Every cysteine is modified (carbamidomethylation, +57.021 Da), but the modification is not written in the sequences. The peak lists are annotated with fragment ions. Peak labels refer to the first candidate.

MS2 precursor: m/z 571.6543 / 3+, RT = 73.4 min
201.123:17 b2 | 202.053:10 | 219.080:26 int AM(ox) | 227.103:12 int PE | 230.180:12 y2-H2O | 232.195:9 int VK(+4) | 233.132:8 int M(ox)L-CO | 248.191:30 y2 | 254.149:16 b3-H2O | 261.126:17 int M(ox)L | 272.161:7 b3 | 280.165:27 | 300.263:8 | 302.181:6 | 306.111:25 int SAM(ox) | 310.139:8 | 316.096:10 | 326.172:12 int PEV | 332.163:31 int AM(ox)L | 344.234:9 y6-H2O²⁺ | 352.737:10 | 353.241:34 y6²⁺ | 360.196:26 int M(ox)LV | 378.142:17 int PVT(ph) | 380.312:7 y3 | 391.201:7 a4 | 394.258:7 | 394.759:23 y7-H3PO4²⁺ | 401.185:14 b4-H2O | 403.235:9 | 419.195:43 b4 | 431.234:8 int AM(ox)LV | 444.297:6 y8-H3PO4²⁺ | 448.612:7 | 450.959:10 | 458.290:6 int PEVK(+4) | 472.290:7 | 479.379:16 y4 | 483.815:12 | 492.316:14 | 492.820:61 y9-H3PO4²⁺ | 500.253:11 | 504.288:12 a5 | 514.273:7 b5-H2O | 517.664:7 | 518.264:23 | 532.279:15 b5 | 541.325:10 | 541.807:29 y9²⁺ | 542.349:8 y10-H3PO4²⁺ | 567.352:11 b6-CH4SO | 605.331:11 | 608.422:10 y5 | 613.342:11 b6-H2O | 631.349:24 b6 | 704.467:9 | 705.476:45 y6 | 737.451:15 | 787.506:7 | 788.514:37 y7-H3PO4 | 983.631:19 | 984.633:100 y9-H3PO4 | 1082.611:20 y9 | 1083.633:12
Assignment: LSAM(ox)LVPVT(ph)PEVK(+4)PK(+4)
Confidence in the match: 0.99
Modifications: oxidation on M4, phosphorylation on T9, a SILAC label on K13 and a SILAC label on K15
Formula: C74H122[2H]8N17O24PS
Calculated monoisotopic mass: 1711.9435 Da
Share of listed intensity explained: 75%
Backbone bonds with an ion: 10 of 14

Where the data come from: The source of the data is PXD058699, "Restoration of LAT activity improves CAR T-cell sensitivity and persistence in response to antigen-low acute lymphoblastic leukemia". The sample was sourced from Homo sapiens. Sample details: strain: Jurkat (CD22BBz CAR clone) co-incubated with NALM6; material: cells; time: 15 min co-incubation; extract: phosphopeptides (TiO2 and Fe-NTA enrichment); fraction: high pH fraction 5. Proteolytic enzyme: trypsin. The spectra come from Q Exactive HF-X, and fragmentation was by HCD.